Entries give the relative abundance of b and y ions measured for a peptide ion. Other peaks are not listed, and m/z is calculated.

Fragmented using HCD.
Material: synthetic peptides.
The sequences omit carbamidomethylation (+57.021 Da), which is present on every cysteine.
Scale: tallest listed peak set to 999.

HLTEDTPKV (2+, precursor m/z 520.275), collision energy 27
[118.086,21] y1
[246.181,133] y2
[251.150,807] b2
[343.234,425] y3
[349.161,28] b6 2+
[352.198,63] b3
[397.688,17] b7 2+
[444.282,296] y4
[451.745,7] y8 2+
[461.735,103] b8 2+
[481.241,51] b4
[559.309,60] y5
[596.267,404] b5
[688.351,72] y6
[697.315,883] b6
[789.399,999] y7
[794.368,45] b7
[902.483,407] y8
[922.463,35] b8

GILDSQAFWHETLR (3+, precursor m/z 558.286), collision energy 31
[171.113,356] b2
[175.119,237] y1
[284.197,64] b3
[288.203,38] y2
[328.180,55] y5 2+
[389.251,67] y3
[494.754,57] y7 2+
[518.293,193] y4
[530.272,259] y8 2+
[594.301,49] y9 2+
[637.817,768] y10 2+
[655.352,426] y5
[695.331,862] y11 2+
[751.873,999] y12 2+
[841.432,372] y6
[988.500,381] y7
[1059.537,262] y8

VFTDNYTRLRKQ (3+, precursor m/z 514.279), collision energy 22
[147.076,2] y1
[247.144,105] b2
[348.192,5] b3
[482.788,4] y7 2+
[539.809,26] y8 2+
[597.323,50] y9 2+
[647.847,999] y10 2+
[697.881,6] b11 2+
[721.381,338] y11 2+

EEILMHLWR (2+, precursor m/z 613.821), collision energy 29
[175.119,163] y1
[259.092,709] b2
[306.174,130] y4 2+
[361.198,279] y2
[371.694,158] y5 2+
[372.177,388] b3
[428.237,276] y6 2+
[474.282,327] y3
[484.779,456] y7 2+
[485.261,187] b4
[549.300,117] y8 2+
[611.341,905] y4
[616.301,25] b5
[742.382,999] y5
[753.360,83] b6
[855.466,826] y6
[866.444,61] b7
[968.550,352] y7
[1052.523,26] b8
[1097.592,32] y8

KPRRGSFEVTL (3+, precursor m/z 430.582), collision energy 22
[132.102,360] y1
[233.150,195] y2
[415.243,6] b7 2+
[479.764,245] b8 2+
[529.299,947] b9 2+
[579.823,999] b10 2+
[581.322,2] y10 2+

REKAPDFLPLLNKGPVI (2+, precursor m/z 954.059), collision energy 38
[231.170,69] y2
[286.151,75] b2
[328.223,182] y3
[385.245,108] y4
[479.261,173] b8 2+
[485.283,135] b4
[513.340,238] y5
[527.788,267] b9 2+
[582.336,51] b5
[584.330,127] b10 2+
[627.382,55] y6
[697.363,999] b6
[790.451,182] b14 2+
[844.431,275] b7
[950.603,62] y9
[957.515,642] b8
[1054.568,48] b9
[1167.652,230] b10
[1280.736,172] b11
[1394.779,179] b12
[1522.874,129] b13

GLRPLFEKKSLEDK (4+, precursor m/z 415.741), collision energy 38
[147.113,422] y1
[164.111,160] b3 2+
[171.113,119] b2
[212.637,12] b4 2+
[262.140,559] y2
[327.214,999] b3
[360.200,12] y6 2+
[386.233,21] b10 3+
[391.182,162] y3
[407.235,28] b7 2+
[424.267,194] b4
[488.769,19] y8 2+
[497.284,40] y12 3+
[504.266,113] y4
[535.329,24] b9 2+
[537.351,533] b5
[562.303,56] y9 2+
[578.846,20] b10 2+
[591.298,395] y5
[618.845,12] y10 2+
[684.419,80] b6
[719.393,249] y6
[813.462,50] b7
[847.488,73] y7
[941.557,28] b8
[976.531,29] y8

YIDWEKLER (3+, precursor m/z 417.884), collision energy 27
[175.119,82] y1
[209.126,4] y3 2+
[273.174,17] y4 2+
[277.155,38] b2
[304.162,58] y2
[337.695,25] y5 2+
[392.182,15] b3
[417.246,279] y3
[430.735,321] y6 2+
[488.248,999] y7 2+
[544.790,515] y8 2+
[545.341,104] y4
[674.383,268] y5
[860.462,62] y6
[975.489,48] y7